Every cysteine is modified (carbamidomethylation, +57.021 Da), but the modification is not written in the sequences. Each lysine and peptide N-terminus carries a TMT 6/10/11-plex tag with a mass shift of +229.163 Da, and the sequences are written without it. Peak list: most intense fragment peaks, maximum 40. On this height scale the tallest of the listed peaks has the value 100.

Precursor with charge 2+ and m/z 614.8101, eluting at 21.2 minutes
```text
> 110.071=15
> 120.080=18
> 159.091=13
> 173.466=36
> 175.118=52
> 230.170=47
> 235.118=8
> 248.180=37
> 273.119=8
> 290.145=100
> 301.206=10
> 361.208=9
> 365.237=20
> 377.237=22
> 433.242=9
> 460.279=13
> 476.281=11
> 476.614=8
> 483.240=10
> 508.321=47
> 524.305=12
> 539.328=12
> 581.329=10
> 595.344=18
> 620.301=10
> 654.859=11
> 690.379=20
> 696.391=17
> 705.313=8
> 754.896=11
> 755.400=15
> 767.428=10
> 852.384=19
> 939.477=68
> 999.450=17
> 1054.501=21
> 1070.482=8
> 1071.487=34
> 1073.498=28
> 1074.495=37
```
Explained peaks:
120.080: imm F
175.118: y1
230.170: cleaved tag
273.119: y2-NH3
290.145: y2
377.237: b1
524.305: b2
595.344: b3
696.391: b4
705.313: y7
767.428: b5
852.384: y8
939.477: b7
1054.501: b8
Shortlist:
1. FFATAGDDR (firm, 99%)
Chemical formula: C52[13C]4H82N13[15N]O17 | Matched intensity: 48% | Bonds covered: 7 of 8 | Protein: Protein HIR (CTHT_0040880, G0SA37) | Protein positions: 187-195 | Organism: Chaetomium thermophilum | Observed mass: 1227.606 Da

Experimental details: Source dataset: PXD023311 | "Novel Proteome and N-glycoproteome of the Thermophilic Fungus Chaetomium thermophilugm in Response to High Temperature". The sample was obtained from Thermochaetoides thermophila. Sample details: strain: CGMCC 3.17990; material: mycelium; medium: CCM medium; time: 3 days growth; temperature: 30, 50 and 55 °C mixed in one TMT set; fraction: 17. Digestion was done with trypsin. Tandem mass spectra were obtained on Q Exactive Plus by means of HCD fragmentation.